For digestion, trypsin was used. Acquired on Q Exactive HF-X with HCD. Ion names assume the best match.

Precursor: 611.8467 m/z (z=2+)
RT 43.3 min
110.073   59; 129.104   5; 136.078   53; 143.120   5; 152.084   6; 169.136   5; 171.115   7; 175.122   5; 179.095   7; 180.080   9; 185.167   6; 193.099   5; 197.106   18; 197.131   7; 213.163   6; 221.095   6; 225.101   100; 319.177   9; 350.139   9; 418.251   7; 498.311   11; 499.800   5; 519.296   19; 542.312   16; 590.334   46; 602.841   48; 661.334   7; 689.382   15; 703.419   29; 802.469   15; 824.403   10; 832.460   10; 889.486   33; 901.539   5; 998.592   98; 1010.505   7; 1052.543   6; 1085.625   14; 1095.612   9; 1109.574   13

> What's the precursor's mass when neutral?
Using (m/z − 1.00728) × 2, the mass is 1221.679 Da.

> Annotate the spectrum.
- 175.122: y1
- 542.312: y5
- 689.382: y6
- 802.469: y7
- 901.539: y8
- 998.592: y9
- 499.800: y9 2+
- 1085.625: y10
- 225.101: b2
- 197.106: a2
- 602.841: prec-H2O 2+
- 169.136: PV-CO internal
- 185.167: VL-CO internal
- 197.131: PV internal
- 213.163: VL internal
- 110.073: Imm-H

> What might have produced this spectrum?
HSPVLFPNVGR
Probability correct: 99%
Likely co-fragmented peptide: LGYGEIATVSGR, 2+, precursor 611.83. Ions: b2 171.115, y3 319.177, y5 519.296, y6 590.334, y7 703.419, y8 832.460, y9 889.486, y11 1109.574